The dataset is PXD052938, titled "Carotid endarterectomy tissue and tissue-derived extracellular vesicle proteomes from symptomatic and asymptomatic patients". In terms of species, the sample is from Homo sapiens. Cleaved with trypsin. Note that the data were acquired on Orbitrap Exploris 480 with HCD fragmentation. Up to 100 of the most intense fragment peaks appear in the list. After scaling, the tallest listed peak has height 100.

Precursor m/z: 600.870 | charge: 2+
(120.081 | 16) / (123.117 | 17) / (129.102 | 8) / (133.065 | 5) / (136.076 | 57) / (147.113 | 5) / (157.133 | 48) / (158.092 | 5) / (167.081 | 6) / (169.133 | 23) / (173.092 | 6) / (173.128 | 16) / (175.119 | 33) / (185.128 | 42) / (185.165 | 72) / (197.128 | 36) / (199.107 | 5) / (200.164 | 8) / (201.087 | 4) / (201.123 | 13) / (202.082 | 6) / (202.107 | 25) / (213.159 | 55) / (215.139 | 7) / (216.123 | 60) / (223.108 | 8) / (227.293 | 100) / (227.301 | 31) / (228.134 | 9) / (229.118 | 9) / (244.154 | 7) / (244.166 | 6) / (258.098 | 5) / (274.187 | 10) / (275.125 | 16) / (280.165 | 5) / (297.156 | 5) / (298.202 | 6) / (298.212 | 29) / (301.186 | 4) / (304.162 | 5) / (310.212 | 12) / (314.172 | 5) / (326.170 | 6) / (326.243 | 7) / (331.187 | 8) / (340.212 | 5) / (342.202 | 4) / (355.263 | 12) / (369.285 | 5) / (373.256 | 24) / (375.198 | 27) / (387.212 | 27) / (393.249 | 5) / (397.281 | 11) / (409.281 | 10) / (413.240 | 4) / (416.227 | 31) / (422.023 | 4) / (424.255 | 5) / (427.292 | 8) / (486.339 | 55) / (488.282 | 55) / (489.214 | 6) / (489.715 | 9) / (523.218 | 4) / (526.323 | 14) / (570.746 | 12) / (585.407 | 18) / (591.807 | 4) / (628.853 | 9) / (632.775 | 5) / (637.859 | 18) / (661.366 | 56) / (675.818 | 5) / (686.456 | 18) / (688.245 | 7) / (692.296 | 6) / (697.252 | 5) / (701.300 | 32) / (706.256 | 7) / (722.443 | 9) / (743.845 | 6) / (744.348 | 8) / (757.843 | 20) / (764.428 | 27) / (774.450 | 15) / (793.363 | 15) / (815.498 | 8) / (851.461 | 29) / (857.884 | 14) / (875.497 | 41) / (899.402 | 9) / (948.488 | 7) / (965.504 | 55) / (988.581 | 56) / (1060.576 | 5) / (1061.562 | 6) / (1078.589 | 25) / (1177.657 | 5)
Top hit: LVITLPFELR, probability 0.99
Modified residues: none | Monoisotopic mass: 1199.7278 Da | Explained intensity: 22% | Backbone bonds with an ion: 5 of 9 | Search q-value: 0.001
Ions assigned:
- 175.119: y(1)+
- 661.366: y(5)+
- 331.187: y(5)++
- 774.450: y(6)+
- 875.497: y(7)+
- 988.581: y(8)+
- 213.159: b(2)+
- 326.243: b(3)+
- 427.292: b(4)+
- 158.092: y(1)-NH3+
- 409.281: b(4)-H2O+
- 185.165: a(2)+
- 120.081: Imm-F